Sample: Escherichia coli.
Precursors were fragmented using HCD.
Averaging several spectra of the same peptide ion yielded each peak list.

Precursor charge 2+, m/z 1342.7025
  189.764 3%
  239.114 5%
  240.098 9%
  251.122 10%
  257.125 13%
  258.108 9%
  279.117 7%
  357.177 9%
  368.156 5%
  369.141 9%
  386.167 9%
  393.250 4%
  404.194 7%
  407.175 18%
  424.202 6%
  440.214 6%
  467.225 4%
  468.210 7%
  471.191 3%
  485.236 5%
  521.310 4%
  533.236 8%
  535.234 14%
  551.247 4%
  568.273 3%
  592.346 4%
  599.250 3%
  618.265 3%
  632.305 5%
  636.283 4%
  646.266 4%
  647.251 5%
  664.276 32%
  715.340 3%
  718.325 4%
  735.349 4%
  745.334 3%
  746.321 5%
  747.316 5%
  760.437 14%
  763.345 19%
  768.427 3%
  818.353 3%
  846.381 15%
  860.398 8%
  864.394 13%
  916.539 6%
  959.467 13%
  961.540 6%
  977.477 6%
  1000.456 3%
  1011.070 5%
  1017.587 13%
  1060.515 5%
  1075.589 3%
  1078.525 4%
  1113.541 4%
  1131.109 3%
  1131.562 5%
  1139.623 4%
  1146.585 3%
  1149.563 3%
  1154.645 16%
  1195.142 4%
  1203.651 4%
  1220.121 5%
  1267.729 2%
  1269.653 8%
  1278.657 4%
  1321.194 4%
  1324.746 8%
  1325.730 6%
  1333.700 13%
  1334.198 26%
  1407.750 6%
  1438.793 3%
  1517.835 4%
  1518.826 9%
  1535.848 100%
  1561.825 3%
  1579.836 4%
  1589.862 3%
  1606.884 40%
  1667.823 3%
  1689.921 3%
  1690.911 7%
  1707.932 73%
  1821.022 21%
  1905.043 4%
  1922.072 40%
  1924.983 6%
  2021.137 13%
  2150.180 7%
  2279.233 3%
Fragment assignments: 393.25 (y3 +FVK), 521.31 (y4 +Q), 592.35 (y5 +A), 760.44 (y7 +PA), 916.54 (y8 +R), 1017.59 (y9 +T), 1154.65 (y10 +H), 1267.73 (y11 +L), 1324.75 (y12 +G), 1438.79 (y13 +N), 1535.85 (y14 +P), 768.43 (y14²⁺), 1606.88 (y15 +A), 1707.93 (y16 +T), 1821.02 (y17 +I), 1922.07 (y18 +T), 961.54 (y18²⁺), 2021.14 (y19 +V), 1011.07 (y19²⁺), 2150.18 (y20 +E), 1075.59 (y20²⁺), 1139.62 (y21²⁺ +Q), 1203.65 (y22²⁺ +Q), 279.12 (b2 +MF), 407.18 (b3 +Q), 535.23 (b4 +Q), 664.28 (b5 +E), 763.35 (b6 +V), 864.39 (b7 +T), 977.48 (b8 +I), 1078.53 (b9 +T), 1149.56 (b10 +A), 1667.82 (b15), 1924.98 (b17 +TR), 1146.59 (b21²⁺), 1220.12 (b22²⁺ +F), 1269.65 (b23²⁺ +V), 1517.84 (y14-H2O), 1518.83 (y14-NH3), 1589.86 (y15-NH3), 1689.92 (y16-H2O), 1690.91 (y16-NH3), 1905.04 (y18-NH3), 1131.11 (y21-NH3²⁺), 1195.14 (y22-NH3²⁺), 646.27 (b5-H2O), 647.25 (b5-NH3), 745.33 (b6-H2O), 746.32 (b6-NH3), 846.38 (b7-H2O), 959.47 (b8-H2O), 1060.52 (b9-H2O), 1131.56 (b10-H2O), 251.12 (a2), 636.28 (a5), 735.35 (a6), 1333.70 (precursor-H2O²⁺), 1334.20 (precursor-NH3²⁺), 239.11 (internal-HT), 240.10 (internal-QE-H2O), 257.13 (internal-QQ), 258.11 (internal-QE), 357.18 (internal-QEV), 368.16 (internal-QQE-H2O), 386.17 (internal-QQE), 404.19 (internal-FQQ), 485.24 (internal-QQEV), 533.24 (internal-FQQE), 1325.73 (y12 isotope)
Proposed sequence: MFQQEVTITAPNGLHTRPAAQFVK
Probability correct: 99%
Other contenders: none in contention
Elemental formula: C120H190N34O34S
Calculated mass: 2683.3904 Da
Source protein: Phosphocarrier protein HPr (ptsH, P0AA04)
Position in protein: 1-24
Species: Escherichia coli
Stretches of unproven order: M1-F2, P18-A19